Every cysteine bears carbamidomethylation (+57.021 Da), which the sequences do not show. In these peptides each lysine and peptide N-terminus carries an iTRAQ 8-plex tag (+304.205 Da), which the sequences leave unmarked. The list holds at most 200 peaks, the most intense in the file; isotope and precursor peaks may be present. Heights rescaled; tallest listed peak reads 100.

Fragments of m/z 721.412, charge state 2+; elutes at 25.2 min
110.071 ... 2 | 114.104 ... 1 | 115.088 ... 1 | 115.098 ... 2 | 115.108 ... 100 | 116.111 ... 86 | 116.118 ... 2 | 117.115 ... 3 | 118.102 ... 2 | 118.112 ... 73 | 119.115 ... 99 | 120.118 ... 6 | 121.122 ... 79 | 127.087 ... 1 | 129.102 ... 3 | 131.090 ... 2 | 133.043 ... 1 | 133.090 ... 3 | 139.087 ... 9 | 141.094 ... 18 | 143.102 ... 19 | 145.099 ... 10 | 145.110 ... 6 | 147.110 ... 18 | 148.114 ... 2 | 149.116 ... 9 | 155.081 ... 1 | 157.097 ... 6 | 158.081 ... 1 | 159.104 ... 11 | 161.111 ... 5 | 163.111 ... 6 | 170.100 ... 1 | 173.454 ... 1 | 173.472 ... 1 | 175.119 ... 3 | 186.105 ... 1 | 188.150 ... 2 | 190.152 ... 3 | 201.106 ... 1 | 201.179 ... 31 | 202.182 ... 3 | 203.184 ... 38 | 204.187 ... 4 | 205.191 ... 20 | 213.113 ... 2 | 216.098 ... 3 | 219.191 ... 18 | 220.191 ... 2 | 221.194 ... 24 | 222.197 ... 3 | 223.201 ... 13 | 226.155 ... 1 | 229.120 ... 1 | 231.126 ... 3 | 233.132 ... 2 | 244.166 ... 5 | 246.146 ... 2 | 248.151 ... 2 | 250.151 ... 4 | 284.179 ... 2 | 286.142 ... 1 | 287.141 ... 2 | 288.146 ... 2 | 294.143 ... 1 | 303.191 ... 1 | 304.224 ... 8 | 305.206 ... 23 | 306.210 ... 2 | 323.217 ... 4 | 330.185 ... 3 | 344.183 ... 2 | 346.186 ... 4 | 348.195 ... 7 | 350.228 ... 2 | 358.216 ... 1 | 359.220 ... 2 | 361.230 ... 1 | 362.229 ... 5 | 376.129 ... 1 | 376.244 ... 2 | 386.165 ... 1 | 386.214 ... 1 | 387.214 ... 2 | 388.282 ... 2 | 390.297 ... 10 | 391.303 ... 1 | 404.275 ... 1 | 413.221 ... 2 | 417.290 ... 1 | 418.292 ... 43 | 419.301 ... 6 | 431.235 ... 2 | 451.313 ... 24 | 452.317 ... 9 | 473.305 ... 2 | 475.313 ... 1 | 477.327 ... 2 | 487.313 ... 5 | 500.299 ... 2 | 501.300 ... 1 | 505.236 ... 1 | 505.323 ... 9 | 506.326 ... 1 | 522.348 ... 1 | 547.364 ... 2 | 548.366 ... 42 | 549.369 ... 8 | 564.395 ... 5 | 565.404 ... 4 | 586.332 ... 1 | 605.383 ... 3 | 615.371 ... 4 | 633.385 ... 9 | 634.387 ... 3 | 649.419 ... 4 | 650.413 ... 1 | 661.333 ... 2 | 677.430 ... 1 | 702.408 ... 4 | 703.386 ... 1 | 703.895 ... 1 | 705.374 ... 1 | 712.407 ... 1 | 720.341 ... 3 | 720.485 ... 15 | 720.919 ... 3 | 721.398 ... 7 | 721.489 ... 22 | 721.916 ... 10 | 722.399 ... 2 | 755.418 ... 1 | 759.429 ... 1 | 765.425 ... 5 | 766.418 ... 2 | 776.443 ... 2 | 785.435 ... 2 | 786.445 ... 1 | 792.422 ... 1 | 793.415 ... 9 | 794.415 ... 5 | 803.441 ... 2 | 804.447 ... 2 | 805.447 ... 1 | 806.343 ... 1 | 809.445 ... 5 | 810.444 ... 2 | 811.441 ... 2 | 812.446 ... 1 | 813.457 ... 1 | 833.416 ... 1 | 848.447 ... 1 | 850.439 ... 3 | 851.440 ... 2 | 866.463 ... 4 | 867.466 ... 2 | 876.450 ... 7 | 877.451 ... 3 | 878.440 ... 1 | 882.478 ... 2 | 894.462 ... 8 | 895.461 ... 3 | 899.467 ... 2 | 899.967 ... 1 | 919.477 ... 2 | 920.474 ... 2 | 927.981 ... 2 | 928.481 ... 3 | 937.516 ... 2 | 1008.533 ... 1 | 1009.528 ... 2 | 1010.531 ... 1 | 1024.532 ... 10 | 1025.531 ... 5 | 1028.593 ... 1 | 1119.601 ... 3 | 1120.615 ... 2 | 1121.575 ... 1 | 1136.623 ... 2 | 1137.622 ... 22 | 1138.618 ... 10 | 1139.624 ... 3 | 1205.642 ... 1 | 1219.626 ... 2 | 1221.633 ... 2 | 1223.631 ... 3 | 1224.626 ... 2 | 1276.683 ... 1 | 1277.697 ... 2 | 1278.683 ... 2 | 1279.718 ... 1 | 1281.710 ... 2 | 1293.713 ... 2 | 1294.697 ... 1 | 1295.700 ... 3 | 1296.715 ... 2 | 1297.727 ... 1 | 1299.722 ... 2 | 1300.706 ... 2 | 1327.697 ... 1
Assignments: y1 = 451.313, y2 = 548.366, y3 = 649.419, y4 = 809.445, y5 = 937.516, y6 = 1024.532, b1 = 418.292, b2 = 505.323, b3 = 633.385, b4 = 793.415, b5 = 894.462, y4-NH3 = 792.422, y5-H2O = 919.477, b2-H2O = 487.313, b3-H2O = 615.371, b5-H2O = 876.450, a1 = 390.297, a2 = 477.327, a3 = 605.383, a5 = 866.463, prec-H2O^2+ = 712.407, int. SQC = 376.129, immonium C(cam) = 133.043, reporter ion = 114.104, reporter ion = 115.108, reporter ion = 116.111, reporter ion = 116.118, reporter ion = 117.115, reporter ion = 118.102, reporter ion = 118.112, reporter ion = 119.115, reporter ion = 120.118, reporter ion = 121.122, a1 13C = 391.303, y1 13C = 452.317, b2 13C = 506.326, y2 13C = 549.369, b3 13C = 634.387, b4 13C = 794.415, y4 13C = 810.444, y4 13C2 = 811.441, y4 13C3 = 812.446, a5 13C = 867.466, b5-H2O 13C = 877.451, b5 13C = 895.461, y5-H2O 13C = 920.474, y6 13C = 1025.531
Sequences that fit:
1. ISQCTPK, 0.99
Modifications: only the fixed ones
Matched intensity: 53%
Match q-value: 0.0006
Peptide ends: one end was not made by the enzyme
Order not shown by the fragments: none

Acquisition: organism=Sus scrofa domesticus. Sample conditions: run type: fraction series; strain: Duroc x Landrace x Large White crossbred; material: longissimus dorsi skeletal muscle; multiplexed diets: control (1.31% lysine), lysine deficiency (0.83% lysine), lysine rescue, pooled reference; fraction: 14. Protein digestion was performed with trypsin. Acquisition: HCD on Orbitrap Fusion.